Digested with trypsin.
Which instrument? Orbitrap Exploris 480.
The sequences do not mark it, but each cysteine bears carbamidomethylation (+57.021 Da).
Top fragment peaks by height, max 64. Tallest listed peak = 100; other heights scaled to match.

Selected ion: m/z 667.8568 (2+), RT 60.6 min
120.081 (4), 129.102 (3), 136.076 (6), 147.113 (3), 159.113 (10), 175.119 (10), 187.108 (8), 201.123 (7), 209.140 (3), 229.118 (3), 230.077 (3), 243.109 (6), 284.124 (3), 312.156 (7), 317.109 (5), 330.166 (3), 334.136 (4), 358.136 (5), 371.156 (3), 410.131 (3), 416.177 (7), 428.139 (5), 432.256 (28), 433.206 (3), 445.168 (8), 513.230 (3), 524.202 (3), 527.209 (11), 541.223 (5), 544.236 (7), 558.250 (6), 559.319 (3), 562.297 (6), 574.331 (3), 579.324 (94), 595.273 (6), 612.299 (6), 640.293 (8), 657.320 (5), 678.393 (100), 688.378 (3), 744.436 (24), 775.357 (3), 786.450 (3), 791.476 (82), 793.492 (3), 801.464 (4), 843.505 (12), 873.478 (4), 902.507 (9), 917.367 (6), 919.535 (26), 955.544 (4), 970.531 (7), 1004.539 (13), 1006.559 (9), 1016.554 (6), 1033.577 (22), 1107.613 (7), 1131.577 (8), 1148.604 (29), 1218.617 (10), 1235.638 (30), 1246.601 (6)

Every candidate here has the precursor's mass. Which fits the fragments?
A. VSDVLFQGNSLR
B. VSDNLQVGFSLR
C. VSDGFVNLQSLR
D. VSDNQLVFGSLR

The answer is D, VSDNQLVFGSLR.

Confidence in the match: 0.99
Assignments:
  120.08 F immonium
  159.11 a2
  175.12 y1
  187.11 b2
  201.12 int(SL)
  230.08 int(DN)
  243.11 int(NQ)
  284.12 b3-H2O
  317.11 int(SDN)
  358.14 int(DNQ)
  416.18 b4
  432.26 y4
  445.17 int(SDNQ)
  527.21 b5-NH3
  544.24 b5
  562.30 y5-NH3
  579.32 y5
  640.29 b6-NH3
  657.32 b6
  678.39 y6
  791.48 y7
  902.51 y8-NH3
  919.54 y8
  1016.55 y9-NH3
  1033.58 y9
  1131.58 y10-NH3
  1148.60 y10
  1218.62 y11-NH3
  1235.64 y11